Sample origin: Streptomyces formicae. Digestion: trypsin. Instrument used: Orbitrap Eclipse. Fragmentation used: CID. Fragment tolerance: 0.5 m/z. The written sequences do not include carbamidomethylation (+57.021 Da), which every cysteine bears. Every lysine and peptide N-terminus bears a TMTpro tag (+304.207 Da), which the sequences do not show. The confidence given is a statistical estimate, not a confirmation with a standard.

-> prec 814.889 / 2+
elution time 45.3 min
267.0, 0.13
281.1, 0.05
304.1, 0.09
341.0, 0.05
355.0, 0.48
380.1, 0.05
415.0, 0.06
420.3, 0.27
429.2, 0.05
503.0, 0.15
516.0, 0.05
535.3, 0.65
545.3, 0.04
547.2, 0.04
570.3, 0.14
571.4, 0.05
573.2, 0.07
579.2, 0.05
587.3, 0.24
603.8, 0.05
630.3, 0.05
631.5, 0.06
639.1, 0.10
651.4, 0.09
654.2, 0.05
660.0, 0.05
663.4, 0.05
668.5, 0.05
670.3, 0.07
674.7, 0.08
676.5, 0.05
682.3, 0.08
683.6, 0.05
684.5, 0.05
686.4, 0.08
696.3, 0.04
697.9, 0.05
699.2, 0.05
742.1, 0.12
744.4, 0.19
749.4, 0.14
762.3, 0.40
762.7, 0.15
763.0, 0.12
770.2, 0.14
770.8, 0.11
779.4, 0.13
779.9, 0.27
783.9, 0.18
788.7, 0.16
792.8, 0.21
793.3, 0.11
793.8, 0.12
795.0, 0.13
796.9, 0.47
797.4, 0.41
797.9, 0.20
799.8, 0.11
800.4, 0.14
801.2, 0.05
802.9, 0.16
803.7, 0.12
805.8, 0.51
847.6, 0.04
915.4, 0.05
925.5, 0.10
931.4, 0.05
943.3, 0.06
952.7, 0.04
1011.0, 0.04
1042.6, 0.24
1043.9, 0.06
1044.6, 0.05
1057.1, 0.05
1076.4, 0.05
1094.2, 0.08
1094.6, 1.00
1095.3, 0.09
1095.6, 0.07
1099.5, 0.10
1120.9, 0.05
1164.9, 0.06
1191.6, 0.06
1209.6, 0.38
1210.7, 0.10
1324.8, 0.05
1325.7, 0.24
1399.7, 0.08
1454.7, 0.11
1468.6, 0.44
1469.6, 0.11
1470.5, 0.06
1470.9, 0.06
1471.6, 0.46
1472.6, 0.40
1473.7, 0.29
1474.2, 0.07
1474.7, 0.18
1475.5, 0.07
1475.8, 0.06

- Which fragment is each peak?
  304.1 y2, 587.3 y5, 686.4 y6, 1094.6 y10, 1209.6 y11, 420.3 b1, 535.3 b2, 1042.6 b7, 1099.5 b8, 1325.7 b10, 1454.7 b11, 570.3 y5-NH3, 1191.6 y11-H2O, 762.3 b5-H2O, 925.5 b6-H2O, 805.8 precursor-H2O++, 571.4 y5-NH3 isotope, 1210.7 y11 isotope

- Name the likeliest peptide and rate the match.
  #1 DDGTSYVGPEER (confidence 99%)

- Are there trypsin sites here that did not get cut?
  Missed cleavages: none.

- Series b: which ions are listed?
  b1, b2, b7, b8, b10 and b11.